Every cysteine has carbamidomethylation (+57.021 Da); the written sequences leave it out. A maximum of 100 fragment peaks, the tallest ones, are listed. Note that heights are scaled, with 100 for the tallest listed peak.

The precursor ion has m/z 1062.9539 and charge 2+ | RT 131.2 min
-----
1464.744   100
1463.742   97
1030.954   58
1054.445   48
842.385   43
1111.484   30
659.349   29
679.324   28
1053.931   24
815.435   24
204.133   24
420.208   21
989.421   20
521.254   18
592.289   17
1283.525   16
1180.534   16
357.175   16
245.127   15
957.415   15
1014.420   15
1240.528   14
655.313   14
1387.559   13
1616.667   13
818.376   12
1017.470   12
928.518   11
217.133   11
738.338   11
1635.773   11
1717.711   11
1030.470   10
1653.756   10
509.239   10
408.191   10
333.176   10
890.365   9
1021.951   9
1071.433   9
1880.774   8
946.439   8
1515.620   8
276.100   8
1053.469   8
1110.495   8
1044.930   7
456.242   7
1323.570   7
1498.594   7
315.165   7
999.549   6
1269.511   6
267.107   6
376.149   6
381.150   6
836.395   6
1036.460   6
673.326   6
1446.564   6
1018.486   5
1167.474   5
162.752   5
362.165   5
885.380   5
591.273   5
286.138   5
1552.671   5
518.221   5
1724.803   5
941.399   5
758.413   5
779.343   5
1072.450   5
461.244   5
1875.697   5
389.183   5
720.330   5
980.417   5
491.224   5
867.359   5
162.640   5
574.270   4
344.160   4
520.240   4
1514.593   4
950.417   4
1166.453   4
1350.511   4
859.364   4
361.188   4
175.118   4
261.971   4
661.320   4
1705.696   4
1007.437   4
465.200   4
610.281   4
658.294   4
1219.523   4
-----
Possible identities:
1) FPYTTQM[+15.9949]EGPN[+0.9840]YSATSEGK [0.99]
Modifications: oxidation on M7 and deamidation on N11
Molecular formula: C92H133N21O35S
Monoisotopic mass: 2123.8994 Da
Cleavages seen: 17 of 18
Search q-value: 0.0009
Observed mass: 2123.893 Da
Order taken from the database: G18-K19
Assigned peaks: y2 at 204.133, a2 at 217.133, b2 at 245.127, QM[+15.9949] internal at 276.100, y3-H2O at 315.165, y3 at 333.176, PN[+0.9840]Y internal at 376.149, b3 at 408.191, y4 at 420.208, b4-H2O at 491.224, b4 at 509.239, y5 at 521.254, PYTTQ internal at 591.273, y6 at 592.289, b5 at 610.281, y7-H2O at 661.320, y7 at 679.324, b6-H2O at 720.330, b6 at 738.338, y8 at 842.385, y16++ at 859.364, b7-H2O at 867.359, b7 at 885.380, b8-CH4SO at 950.417, y9 at 957.415, y18-H2O++ at 980.417, y18++ at 989.421, b9-CH4SO at 1007.437, b8 at 1014.420, parent-CH4SO++ at 1030.954, y10-H2O at 1036.460, parent-NH3++ at 1054.445, b9 at 1071.433, y11 at 1111.484, b11-CH4SO at 1219.523, y12 at 1240.528, b11 at 1283.525, y13-CH4SO at 1323.570, y13 at 1387.559, y14-NH3 at 1498.594, y14 at 1515.620, y15-CH4SO at 1552.671, y15 at 1616.667, b15 at 1705.696, y16 at 1717.711, y17 at 1880.774

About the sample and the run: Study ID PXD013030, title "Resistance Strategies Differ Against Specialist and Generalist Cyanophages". Sample details: organism: Synechococcus; treatment: cyanophage infection. Protein cleavage by trypsin. Precursors were fragmented using HCD; instrument: Q Exactive.